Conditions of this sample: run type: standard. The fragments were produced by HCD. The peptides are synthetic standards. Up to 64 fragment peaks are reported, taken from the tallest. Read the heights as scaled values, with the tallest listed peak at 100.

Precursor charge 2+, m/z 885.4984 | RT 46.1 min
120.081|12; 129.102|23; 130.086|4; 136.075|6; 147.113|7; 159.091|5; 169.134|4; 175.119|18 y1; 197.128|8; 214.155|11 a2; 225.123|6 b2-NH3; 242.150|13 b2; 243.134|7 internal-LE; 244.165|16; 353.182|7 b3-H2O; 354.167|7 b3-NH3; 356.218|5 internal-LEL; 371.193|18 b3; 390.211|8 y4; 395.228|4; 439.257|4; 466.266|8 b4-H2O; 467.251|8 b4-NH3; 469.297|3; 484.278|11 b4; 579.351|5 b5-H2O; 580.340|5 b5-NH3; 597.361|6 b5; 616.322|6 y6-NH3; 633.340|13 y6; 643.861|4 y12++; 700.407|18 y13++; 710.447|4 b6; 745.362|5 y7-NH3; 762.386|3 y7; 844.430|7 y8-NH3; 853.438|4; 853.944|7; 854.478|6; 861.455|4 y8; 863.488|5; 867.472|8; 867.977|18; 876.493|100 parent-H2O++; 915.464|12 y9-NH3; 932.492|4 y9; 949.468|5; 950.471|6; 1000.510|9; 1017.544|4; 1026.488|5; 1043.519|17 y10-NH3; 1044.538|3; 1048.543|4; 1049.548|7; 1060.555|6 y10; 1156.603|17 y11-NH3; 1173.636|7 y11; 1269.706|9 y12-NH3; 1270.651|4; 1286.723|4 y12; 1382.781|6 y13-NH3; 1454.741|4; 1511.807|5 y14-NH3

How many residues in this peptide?
The peptide has 16 residues.

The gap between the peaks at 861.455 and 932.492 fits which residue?
Delta = 71.037; match: alanine (A) (residue mass 71.037).

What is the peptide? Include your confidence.
QLELLLQAVESRGGTR
Est. probability: 0.99

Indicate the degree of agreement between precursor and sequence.
The theoretical value, m/z 885.4970, yields a relative error of +1.5 ppm.